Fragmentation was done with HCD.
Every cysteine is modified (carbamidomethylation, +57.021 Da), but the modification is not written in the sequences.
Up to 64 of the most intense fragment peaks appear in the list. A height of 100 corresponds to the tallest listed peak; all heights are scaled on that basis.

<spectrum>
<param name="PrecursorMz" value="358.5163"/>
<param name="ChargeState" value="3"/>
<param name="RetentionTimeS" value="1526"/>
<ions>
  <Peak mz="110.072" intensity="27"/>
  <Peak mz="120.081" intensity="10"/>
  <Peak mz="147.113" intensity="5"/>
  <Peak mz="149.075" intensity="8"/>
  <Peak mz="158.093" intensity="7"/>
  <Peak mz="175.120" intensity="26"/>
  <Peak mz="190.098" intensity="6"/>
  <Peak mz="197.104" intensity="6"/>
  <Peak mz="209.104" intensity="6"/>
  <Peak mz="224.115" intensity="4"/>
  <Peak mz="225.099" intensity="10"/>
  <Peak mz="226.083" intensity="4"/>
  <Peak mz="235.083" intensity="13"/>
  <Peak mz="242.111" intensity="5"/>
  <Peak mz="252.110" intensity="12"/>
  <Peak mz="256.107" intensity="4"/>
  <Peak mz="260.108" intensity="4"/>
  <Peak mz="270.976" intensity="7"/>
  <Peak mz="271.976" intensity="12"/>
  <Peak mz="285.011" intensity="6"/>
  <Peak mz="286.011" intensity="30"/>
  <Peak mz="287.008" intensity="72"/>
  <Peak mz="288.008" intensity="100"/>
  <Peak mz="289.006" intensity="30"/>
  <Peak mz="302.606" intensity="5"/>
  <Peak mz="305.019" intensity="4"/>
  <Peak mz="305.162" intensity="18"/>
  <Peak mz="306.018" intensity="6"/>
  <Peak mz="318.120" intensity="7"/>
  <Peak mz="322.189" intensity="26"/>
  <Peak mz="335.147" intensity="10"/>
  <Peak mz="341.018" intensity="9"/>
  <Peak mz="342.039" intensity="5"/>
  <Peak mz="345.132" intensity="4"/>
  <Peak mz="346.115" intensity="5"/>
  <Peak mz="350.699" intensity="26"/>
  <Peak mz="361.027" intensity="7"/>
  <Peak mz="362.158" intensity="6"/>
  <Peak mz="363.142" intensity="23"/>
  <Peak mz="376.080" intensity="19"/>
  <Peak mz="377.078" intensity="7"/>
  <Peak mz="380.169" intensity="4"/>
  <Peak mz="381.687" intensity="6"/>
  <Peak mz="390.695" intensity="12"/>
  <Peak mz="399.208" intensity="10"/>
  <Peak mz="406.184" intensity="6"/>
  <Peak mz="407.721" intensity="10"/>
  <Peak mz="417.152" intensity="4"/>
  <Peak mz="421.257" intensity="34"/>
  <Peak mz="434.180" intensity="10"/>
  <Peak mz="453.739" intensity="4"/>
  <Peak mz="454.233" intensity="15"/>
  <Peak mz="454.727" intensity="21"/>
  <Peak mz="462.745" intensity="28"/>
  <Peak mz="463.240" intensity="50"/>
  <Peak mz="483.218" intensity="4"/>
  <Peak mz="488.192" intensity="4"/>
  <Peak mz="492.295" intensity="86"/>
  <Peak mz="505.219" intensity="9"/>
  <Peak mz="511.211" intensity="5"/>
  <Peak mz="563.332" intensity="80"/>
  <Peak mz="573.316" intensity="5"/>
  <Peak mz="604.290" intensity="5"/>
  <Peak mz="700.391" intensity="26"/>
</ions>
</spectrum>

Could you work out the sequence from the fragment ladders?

The precursor ion at m/z 358.5163 carries charge 3+, so its neutral mass is 1072.527 Da.

y-ion series, C-terminus onward, starting at 19.018 (water plus a proton):
y1 175.120: +156.102 = R
y2 322.189: +147.069 = F
y3 421.257: +99.068 = V
y4 492.295: +71.038 = A
y5 563.332: +71.037 = A
y6 700.391: +137.059 = H
Between the last y ion and the whole peptide (MH+): 373.14 = an unread stretch

b series, reading in from the N-terminus, initial value a proton (1.007):
b2 260.108: +259.101 = a gap that fits C(+57.02) + V, or M + Q (order open)
b4 511.211: +251.103 = a gap that fits H + N (order open)

Between the cleavages of b 260.108 and y 700.391, by the precursor mass: 114.04 = N

Reading, N- to C-terminus: <gap 259.101>NHAAVFR (unresolved stretches are given as masses).

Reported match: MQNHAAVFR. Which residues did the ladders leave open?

MQ weighs 259.099, for the gap of 259.101.
Whole peptide: calculated 1072.524 Da, measured 1072.527.

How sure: confident
Explained peaks: {"y1": 175.120, "y2": 322.189, "y3": 421.257, "y4": 492.295, "y5": 563.332, "y6": 700.391, "y6++": 350.699, "y7++": 407.721, "b2": 260.108, "b4": 511.211, "b4++": 256.107, "y1-NH3": 158.093, "y2-NH3": 305.162, "y7-NH3++": 399.208, "y8-NH3++": 463.240, "a4": 483.218, "int. HA": 209.104, "int. NH-CO": 224.115, "int. NH": 252.110, "int. QNH": 380.169, "imm H": 110.072, "imm F": 120.081}